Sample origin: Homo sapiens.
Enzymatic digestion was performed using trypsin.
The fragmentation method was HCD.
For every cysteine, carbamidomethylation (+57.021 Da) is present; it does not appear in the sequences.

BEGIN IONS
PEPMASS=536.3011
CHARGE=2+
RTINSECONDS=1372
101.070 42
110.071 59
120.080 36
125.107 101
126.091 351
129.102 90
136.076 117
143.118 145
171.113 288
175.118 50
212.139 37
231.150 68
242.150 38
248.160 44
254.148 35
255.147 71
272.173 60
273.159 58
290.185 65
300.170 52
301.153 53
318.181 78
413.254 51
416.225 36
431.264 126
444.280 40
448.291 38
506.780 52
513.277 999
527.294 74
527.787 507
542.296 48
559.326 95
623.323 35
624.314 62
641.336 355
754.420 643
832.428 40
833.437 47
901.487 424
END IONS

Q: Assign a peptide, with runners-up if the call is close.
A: [+42.0106]-KFLQPGSPR
Confidence in the match: 0.99
Not ruled out: nothing close

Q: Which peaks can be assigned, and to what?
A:
imm(Q) 101.070
imm(F) 120.080
a1 143.118
b1 171.113
y1 175.118
internal LQ 242.150
y2-NH3 255.147
y2 272.173
a2 290.185
b2-H2O 300.170
b2-NH3 301.153
b2 318.181
b3-H2O 413.254
y4 416.225
b3 431.264
y5 513.277
precursor-H2O^2+ 527.294
precursor-NH3^2+ 527.787
b4-NH3 542.296
b4 559.326
y6-H2O 623.323
y6-NH3 624.314
y6 641.336
y7 754.420
y8 901.487